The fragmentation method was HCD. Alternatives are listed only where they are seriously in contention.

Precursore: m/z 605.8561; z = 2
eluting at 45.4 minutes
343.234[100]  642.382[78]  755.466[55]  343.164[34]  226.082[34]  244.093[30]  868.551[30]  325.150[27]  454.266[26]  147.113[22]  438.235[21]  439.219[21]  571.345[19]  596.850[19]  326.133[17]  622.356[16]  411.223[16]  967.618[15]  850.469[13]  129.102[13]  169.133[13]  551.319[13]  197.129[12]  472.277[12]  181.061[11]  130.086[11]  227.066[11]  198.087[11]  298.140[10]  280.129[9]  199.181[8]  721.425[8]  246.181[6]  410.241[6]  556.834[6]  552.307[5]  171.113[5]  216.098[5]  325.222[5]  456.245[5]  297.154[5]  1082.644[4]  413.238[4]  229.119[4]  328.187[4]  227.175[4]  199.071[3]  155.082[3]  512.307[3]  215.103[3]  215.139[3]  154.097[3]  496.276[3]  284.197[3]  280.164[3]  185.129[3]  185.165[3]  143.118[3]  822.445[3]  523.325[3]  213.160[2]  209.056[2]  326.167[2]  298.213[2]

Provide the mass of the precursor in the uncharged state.
The value is 1209.698 Da, the product of (m/z − 1.00728) and 2.

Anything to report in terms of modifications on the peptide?
No modification to report.

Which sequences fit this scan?
QDVLIAVEPVK (prob. 0.99)

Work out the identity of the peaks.
y(1)-H2O: 129.102
y(1)-NH3: 130.086
internal-AV-CO: 143.118
y(1): 147.113
internal-PV-CO: 169.133
internal-AV: 171.113
internal-IA: 185.129
internal-VL-CO: 185.165
internal-PV: 197.129
internal-LI-CO: 199.181
internal-VL: 213.160
internal-DV: 215.103
a(2): 216.098
b(2)-H2O: 226.082
b(2)-NH3: 227.066
internal-LI: 227.175
internal-VE: 229.119
b(2): 244.093
y(2): 246.181
internal-IAV: 284.197
internal-LIA: 298.213
b(3)-H2O: 325.150
y(3)-H2O: 325.222
b(3)-NH3: 326.133
internal-DVL: 328.187
b(3): 343.164
y(3): 343.234
internal-IAVE: 413.238
b(4)-H2O: 438.235
b(4)-NH3: 439.219
y(4)-H2O: 454.266
b(4): 456.245
y(4): 472.277
b(5)-H2O: 551.319
b(5)-NH3: 552.307
y(5): 571.345
p-H2O²⁺: 596.850
b(6)-H2O: 622.356
y(6): 642.382
b(7)-H2O: 721.425
y(7): 755.466
b(8)-H2O: 850.469
y(8): 868.551
y(9): 967.618
y(10): 1082.644

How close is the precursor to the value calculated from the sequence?
m/z calculated: 605.8557. Resulting error: +0.6 ppm.